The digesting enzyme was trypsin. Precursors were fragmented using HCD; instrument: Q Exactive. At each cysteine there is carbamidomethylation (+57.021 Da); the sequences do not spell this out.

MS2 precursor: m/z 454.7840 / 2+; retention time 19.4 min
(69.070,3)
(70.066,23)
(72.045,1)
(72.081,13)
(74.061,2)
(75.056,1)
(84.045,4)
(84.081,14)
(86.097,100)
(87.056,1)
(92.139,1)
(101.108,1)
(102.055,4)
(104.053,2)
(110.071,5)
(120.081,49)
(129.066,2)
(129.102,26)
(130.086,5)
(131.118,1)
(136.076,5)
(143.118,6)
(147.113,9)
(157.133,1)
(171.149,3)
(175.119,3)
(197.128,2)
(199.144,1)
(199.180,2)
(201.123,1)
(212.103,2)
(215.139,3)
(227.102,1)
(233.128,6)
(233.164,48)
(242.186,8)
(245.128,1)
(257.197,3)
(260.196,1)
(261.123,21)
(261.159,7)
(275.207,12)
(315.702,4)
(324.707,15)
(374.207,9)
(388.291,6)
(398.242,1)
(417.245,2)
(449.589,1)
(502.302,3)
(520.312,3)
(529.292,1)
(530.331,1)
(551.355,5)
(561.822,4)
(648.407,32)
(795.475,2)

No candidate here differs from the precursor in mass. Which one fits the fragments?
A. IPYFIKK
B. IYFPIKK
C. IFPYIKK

Answer C: IFPYIKK. Series b and y, matched ions: 6 for A, 5 for B and 9 for C.

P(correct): 99%
Peak labels:
mz,ion
147.113,y1
275.207,y2
388.291,y3
551.355,y4
648.407,y5
324.707,y5^2+
795.475,y6
398.242,y6^2+
261.159,b2
129.102,y1-18
130.086,y1-17
257.197,y2-18
233.164,a2
233.128,internal PY-28
242.186,internal IK
245.128,internal FP
261.123,internal PY
374.207,internal PYI
502.302,internal PYIK
70.066,imm(P)
84.081,imm(K-17)
86.097,imm(L/I)
101.108,imm(K)
120.081,imm(F)
136.076,imm(Y)